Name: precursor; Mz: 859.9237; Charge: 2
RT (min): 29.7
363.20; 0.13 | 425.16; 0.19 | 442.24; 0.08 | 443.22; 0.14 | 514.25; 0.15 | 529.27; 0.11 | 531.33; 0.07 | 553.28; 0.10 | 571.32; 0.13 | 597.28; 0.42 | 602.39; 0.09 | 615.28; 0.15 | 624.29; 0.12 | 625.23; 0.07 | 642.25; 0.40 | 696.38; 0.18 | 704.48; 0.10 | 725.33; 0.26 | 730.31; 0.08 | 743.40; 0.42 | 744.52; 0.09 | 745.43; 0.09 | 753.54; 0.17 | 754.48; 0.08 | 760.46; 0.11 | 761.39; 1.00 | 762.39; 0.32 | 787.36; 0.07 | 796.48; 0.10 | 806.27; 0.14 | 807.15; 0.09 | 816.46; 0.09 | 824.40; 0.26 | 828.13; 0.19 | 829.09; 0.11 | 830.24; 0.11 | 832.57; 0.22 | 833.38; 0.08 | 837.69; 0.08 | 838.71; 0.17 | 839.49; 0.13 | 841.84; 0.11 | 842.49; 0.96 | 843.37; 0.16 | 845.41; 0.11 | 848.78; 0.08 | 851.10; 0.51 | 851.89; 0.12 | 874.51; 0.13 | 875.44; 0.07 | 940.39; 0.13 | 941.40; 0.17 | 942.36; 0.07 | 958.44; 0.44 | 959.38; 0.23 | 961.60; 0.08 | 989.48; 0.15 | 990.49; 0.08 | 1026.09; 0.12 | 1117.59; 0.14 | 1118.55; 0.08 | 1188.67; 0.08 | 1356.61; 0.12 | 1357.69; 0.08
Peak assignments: 363.20 [y3+ +DTK]; 761.39 [y7+]; 874.51 [y8+ +I]; 989.48 [y9+ +D]; 1117.59 [y10+ +Q]; 1188.67 [y11+ +A]; 753.54 [y14++ +TDT]; 531.33 [b5+]; 602.39 [b6+ +A]; 730.31 [b7+ +Q]; 845.41 [b8+ +D]; 958.44 [b9+ +I]; 1356.61 [b13+]; 743.40 [y7-H2O+]; 514.25 [b5-NH3+]; 940.39 [b9-H2O+]; 941.40 [b9-NH3+]; 851.10 [p-H2O++]; 744.52 [y7-H2O+ isotope]; 762.39 [y7+ isotope]; 875.44 [y8+ isotope]; 942.36 [b9-NH3+ isotope]; 959.38 [b9+ isotope]; 990.49 [y9+ isotope]; 1118.55 [y10+ isotope]; 1357.69 [b13+ isotope]
Putative peptide: NVTDTAQDIPTTVDTK (0.90)
Calculated mass: 1717.8370 Da
Precursor error: -2.4 ppm
Matched intensity: 45%
Cleavages seen: 7 of 15
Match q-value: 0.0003
Termini: one end was not made by the enzyme

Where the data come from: Sample details: run type: standard; material: synthetic tryptic peptide pool. Spectra were acquired by CID fragmentation; the instrument was Orbitrap Fusion ETD. MS2 resolution: low (0.5 m/z tolerance). The peptides are synthetic standards.